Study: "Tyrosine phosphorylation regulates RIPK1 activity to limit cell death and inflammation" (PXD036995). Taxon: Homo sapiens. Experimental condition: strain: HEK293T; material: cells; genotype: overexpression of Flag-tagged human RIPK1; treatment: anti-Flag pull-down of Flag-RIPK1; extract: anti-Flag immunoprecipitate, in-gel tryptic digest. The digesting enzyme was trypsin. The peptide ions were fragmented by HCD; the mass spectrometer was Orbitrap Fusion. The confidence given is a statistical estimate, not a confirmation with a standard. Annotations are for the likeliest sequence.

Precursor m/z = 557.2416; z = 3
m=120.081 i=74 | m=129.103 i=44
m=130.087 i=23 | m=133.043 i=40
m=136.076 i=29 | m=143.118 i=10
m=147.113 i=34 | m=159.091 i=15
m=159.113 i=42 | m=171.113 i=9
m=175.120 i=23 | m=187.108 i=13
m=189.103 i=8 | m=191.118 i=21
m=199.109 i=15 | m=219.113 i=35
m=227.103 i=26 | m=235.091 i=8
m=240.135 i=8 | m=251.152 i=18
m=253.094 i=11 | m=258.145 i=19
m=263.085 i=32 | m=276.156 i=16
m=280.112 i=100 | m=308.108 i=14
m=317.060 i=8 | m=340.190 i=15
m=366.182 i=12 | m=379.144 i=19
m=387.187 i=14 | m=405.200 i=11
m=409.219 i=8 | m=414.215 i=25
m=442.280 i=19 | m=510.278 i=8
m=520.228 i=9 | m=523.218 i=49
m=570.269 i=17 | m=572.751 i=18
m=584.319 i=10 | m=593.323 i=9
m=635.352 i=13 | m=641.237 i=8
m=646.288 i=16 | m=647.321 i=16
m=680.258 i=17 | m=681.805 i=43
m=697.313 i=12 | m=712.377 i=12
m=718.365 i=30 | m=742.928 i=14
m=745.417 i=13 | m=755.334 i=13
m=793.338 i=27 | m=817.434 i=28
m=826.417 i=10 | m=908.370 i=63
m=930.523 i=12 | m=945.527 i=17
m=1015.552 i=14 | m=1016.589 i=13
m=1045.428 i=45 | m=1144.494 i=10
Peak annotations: y1 = 147.113; y2 = 276.156; y3 = 405.200; y4 = 520.228; y5 = 680.258; y6 = 793.338; y7 = 908.370; y8 = 1045.428; y8^2 = 523.218; y9 = 1144.494; y9^2 = 572.751; y10^2 = 646.288; y11^2 = 681.805; y12^2 = 755.334; b2 = 308.108; b3 = 379.144; y1-H2O = 129.103; y1-NH3 = 130.087; y2-H2O = 258.145; y3-H2O = 387.187; a1 = 133.043; a2 = 280.112; internal FA-CO = 191.118; internal FA = 219.113; internal HD = 253.094; internal FAF = 366.182; Imm-F = 120.081
Rank 1: C[Carbamidomethyl]FAFVHDLC[Carbamidomethyl]DEEK - confident, 99%
Formula: C72H104N18O24S2; Precursor error: +7.0 ppm; Matched intensity: 58%; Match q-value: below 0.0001; Residues the ladder does not order: none
Looks chimeric with: IHYIGQNEPELLVAHAYTR, charge 4, m/z 556.80; its peaks: y1 = 175.120; b2 = 251.152; b3 = 414.215; b5 = 584.319; b6 = 712.377; y6 = 718.365; y7 = 817.434; y8 = 930.523